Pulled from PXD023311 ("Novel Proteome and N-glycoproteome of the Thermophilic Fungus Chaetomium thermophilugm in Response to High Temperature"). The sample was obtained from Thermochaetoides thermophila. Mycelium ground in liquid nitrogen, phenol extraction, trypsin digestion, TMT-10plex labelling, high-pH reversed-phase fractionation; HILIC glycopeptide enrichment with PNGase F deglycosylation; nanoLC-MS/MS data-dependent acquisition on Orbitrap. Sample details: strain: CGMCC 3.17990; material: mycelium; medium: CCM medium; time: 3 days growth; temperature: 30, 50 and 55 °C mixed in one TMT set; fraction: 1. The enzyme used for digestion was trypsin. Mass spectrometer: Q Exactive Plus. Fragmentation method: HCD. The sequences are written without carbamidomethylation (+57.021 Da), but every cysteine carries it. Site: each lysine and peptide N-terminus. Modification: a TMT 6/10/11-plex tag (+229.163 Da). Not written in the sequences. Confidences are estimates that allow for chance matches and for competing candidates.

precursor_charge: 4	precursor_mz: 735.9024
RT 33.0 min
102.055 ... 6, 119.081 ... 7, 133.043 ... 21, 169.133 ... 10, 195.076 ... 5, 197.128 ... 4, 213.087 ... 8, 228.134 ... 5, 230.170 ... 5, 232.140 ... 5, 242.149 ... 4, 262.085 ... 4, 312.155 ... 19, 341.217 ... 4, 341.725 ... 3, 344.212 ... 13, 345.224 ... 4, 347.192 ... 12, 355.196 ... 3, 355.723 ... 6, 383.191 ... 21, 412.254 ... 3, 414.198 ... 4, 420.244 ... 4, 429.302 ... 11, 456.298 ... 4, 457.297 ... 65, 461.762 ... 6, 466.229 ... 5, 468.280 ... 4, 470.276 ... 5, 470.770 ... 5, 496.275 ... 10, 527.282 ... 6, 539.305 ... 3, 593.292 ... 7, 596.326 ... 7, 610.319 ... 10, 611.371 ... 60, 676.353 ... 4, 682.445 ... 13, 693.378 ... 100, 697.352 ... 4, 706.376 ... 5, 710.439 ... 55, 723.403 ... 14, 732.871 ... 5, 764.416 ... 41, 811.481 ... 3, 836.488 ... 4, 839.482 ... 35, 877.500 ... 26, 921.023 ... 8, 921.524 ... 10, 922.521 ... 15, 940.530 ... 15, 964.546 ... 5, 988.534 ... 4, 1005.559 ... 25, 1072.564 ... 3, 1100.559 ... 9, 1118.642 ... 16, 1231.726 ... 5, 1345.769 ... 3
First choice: NIPGVETCPVDALNLLQLAPGGHLGR, high, 99%
PTMs: only the fixed ones | Chemical formula: C126[13C]4H215N36[15N]O38S | Mass error: -1.7 ppm | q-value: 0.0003 | Protein match: 60S ribosomal protein L4-like protein (CTHT_0061540, G0SFC3) | Measured neutral mass: 2939.580 Da | Order taken from the database: P3-G4, P9-L13, G22-H23, G25-R26
Fragment matches:
m/z 232.140: y2
m/z 345.224: y3
m/z 539.305: y5
m/z 596.326: y6
m/z 693.378: y7
m/z 347.192: y7 2+
m/z 764.416: y8
m/z 877.500: y9
m/z 1005.559: y10
m/z 1118.642: y11
m/z 1231.726: y12
m/z 1345.769: y13
m/z 921.023: y18 2+
m/z 344.212: b1
m/z 457.297: b2
m/z 611.371: b4
m/z 710.439: b5
m/z 839.482: b6
m/z 940.530: b7
m/z 1100.559: b8
m/z 676.353: y7-NH3
m/z 988.534: y10-NH3
m/z 922.521: b7-H2O
m/z 429.302: a2
m/z 682.445: a5
m/z 811.481: a6
m/z 1072.564: a8
m/z 169.133: internal PV-CO
m/z 197.128: internal PV
m/z 228.134: internal LN
m/z 242.149: internal LQ
m/z 262.085: internal TC
m/z 312.155: internal PVD
m/z 341.217: internal LNL
m/z 383.191: internal PGVE
m/z 412.254: internal ALNL
m/z 414.198: internal DALN
m/z 496.275: internal PVDAL
m/z 610.319: internal PVDALN
m/z 102.055: immonium E
m/z 133.043: immonium C(cam)
m/z 230.170: whole tag
m/z 921.524: y18 2+ isotope